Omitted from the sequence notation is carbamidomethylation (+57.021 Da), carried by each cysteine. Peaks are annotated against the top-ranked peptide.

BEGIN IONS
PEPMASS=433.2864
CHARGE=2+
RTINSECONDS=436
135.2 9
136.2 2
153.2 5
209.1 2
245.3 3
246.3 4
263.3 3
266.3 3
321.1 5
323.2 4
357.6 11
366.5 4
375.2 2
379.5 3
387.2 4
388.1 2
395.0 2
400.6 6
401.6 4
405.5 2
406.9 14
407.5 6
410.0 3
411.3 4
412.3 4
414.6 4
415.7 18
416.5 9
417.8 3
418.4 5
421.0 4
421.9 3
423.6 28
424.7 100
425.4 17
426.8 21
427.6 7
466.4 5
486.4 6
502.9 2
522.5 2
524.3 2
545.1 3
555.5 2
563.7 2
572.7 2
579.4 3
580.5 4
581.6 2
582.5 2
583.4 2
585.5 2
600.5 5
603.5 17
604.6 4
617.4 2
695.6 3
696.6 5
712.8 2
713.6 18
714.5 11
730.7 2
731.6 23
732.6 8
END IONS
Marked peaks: y1 153.2, y2 266.3, y3 379.5, y4 466.4, y5 603.5, y6 731.6, b2 263.3, b5 600.5, b6 713.6, y1-18 135.2, y5-18 585.5, b2-18 245.3, b2-17 246.3, b5-18 582.5, b6-18 695.6, b6-17 696.6, b6^2+ or y6-18^2+ 357.6, parent-18^2+ 424.7, y5 13C 604.6, y6 13C 732.6
Proposed peptide: K(+6)QHSLLK(+6)
How sure: very strong
Calculated monoisotopic mass: 864.5584 Da | Mass error: -0.2 ppm | Share of listed intensity explained: 49% | Backbone bonds with an ion: 6 of 6 | Protein match: Small ribosomal subunit protein uS19 (RPS15, P62841) | Neutral mass: 864.558 Da

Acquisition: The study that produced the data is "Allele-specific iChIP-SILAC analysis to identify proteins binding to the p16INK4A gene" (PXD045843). Source organism: Homo sapiens. Recorded for this sample: strain: HCT116; material: cells; treatment: anti-FLAG immunoprecipitation (iChIP of p16INK4A locus). Peptides were generated by digestion with trypsin. Measured on LTQ Orbitrap Velos (CID). Fragment masses are of low resolution, good to about 0.5 m/z.